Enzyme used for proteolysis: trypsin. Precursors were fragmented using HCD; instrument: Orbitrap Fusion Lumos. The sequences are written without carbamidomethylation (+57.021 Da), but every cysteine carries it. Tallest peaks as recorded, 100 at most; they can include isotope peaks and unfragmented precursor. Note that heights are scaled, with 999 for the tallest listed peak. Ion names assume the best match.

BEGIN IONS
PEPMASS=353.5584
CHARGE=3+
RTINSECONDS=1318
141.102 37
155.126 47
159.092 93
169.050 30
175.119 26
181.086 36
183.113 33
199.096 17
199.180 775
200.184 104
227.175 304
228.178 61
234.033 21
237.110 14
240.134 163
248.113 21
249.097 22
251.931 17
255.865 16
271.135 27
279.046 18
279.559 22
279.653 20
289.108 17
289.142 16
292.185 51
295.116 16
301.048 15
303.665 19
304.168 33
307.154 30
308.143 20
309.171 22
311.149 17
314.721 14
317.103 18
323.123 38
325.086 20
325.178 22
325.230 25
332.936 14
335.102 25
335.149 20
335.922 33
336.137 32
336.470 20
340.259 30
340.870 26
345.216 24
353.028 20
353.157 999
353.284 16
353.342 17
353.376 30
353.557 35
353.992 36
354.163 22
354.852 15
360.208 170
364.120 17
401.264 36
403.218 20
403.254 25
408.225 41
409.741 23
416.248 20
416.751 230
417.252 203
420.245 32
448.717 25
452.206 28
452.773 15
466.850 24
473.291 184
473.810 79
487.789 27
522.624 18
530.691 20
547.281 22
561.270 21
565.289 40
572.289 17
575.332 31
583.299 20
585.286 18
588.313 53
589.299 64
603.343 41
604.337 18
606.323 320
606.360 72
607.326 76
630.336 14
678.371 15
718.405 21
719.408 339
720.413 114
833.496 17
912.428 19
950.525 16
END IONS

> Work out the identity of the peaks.
155.126: y1 +K[+8.0142]
292.185: y2 +H
420.245: y3 +Q
606.323: y4 +W
303.665: y4++
719.408: y5 +I
360.208: y5++
416.751: y6++ +L
473.291: y7++ +L
227.175: b2 +LL
340.259: b3 +L
452.773: b7++
403.218: y3-NH3
588.313: y4-H2O
589.299: y4-NH3
199.180: a2
353.557: precursor+++
452.206: int. WQH
565.289: int. IWQH
159.092: immonium W
200.184: a2 iso1
228.178: b2 iso1
417.252: y6++ iso1
607.326: y4 iso1
720.413: y5 iso1

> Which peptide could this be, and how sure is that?
#1 LLLIWQHK[+8.0142] - 99%